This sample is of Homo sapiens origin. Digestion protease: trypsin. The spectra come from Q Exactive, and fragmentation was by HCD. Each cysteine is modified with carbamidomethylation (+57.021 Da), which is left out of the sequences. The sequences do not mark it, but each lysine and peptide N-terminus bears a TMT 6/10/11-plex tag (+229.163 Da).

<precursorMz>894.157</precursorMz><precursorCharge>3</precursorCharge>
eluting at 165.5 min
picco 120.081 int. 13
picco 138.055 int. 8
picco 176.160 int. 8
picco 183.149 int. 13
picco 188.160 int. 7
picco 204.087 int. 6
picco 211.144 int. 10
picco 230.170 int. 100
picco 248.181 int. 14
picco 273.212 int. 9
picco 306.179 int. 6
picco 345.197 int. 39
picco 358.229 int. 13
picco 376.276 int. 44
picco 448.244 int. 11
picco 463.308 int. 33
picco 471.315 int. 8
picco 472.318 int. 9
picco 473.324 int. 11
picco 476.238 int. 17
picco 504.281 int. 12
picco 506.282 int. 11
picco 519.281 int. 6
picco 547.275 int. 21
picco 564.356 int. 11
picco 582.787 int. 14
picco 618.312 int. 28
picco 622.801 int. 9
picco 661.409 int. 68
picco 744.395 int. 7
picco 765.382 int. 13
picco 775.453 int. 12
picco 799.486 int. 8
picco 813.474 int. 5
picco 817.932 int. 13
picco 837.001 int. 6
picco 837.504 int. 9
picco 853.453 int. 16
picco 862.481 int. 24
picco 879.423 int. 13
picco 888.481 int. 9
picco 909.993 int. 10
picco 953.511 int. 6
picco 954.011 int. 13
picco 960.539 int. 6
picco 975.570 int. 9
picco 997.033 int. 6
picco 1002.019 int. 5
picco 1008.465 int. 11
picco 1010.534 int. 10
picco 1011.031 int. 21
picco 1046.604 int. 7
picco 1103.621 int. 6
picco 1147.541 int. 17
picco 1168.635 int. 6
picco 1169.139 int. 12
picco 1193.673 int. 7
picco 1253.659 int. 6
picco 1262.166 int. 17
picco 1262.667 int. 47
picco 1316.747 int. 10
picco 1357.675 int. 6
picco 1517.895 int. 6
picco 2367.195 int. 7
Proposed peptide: DMAAFNERPIIFALSNPTSK
Certainty: almost certain
Mods: only the fixed ones; Monoisotopic mass: 2679.4460 Da; Matched intensity: 74%; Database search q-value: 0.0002; Protein match: NADP-dependent malic enzyme (ME1, P48163); Species: Homo sapiens; Precursor neutral mass: 2679.449 Da
Peak identities: 120.081: imm. F | 183.149: PI-CO internal | 211.144: PI internal | 230.170: tag ion | 345.197: b1 | 376.276: y1 | 448.244: a2 | 463.308: y2 | 476.238: b2 | 519.281: a3 | 547.275: b3 | 564.356: y3 | 582.787: b8^2 | 618.312: b4 | 622.801: b9-NH3^2 | 661.409: y4 | 744.395: b11^2 | 765.382: b5 | 775.453: y5 | 817.932: b12^2 | 837.001: y13^2 | 837.504: y13^2 13C | 853.453: b13^2 | 862.481: y6 | 879.423: b6 | 888.481: prec-NH3^3 | 909.993: b14^2 | 953.511: b15^2 | 954.011: b15^2 13C | 975.570: y7 | 1002.019: b16-NH3^2 | 1008.465: b7 | 1010.534: b16^2 | 1011.031: b16^2 13C | 1046.604: y8 | 1147.541: b8-NH3 | 1168.635: y19^2 | 1169.139: y19^2 13C | 1193.673: y9 | 1357.675: b10-NH3